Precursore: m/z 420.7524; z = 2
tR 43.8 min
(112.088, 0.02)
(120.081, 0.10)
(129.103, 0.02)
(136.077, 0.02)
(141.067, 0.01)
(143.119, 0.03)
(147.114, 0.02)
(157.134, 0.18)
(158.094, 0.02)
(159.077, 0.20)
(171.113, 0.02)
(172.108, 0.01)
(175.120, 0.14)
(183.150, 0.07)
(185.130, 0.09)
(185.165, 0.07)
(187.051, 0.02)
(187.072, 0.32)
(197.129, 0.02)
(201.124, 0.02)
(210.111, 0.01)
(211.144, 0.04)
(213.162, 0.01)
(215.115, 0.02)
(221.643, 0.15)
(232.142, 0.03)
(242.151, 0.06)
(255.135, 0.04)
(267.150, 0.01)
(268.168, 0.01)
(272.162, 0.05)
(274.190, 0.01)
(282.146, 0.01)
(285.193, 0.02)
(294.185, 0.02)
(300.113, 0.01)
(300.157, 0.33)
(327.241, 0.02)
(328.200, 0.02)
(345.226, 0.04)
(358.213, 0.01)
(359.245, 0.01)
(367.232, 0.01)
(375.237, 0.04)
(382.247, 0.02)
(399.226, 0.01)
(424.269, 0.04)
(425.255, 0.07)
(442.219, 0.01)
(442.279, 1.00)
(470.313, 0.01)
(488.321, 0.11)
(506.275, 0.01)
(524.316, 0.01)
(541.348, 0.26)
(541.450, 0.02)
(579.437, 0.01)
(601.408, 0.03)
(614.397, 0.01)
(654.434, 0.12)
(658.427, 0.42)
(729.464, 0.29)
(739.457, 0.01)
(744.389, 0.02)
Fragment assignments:
175.120,y_1 +R
232.142,y_2 +G
345.226,y_3 +I
442.279,y_4 +P
221.643,y_4^2
541.348,y_5 +V
654.434,y_6 +L
187.072,b_2 +DA
300.157,b_3 +L
399.226,b_4 +V
158.094,y_1-NH3
215.115,y_2-NH3
328.200,y_3-NH3
424.269,y_4-H2O
425.255,y_4-NH3
524.316,y_5-NH3
282.146,b_3-H2O
159.077,a_2
272.162,a_3
143.119,IG-CO internal
157.134,AL-CO internal
171.113,IG internal
183.150,PI-CO internal
185.130,AL internal
185.165,LV-CO internal
197.129,VP internal
211.144,PI internal
213.162,LV internal
268.168,PIG internal
112.088,Imm-R-NH3
Sequence: DALVPIGR
Reliability: 99%
Other contenders: none found
Modified residues: none
Calculated monoisotopic mass: 839.4865 Da
Matched intensity: 70%
Taxon: Saccharomyces cerevisiae

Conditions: The sample under study is from Saccharomyces cerevisiae. Experimental condition: material: mitochondria; genotype: fmp40 deletion; method: Orbitrap Exploris 480, DDA positive mode. Proteins were cut into peptides with trypsin. These are HCD spectra.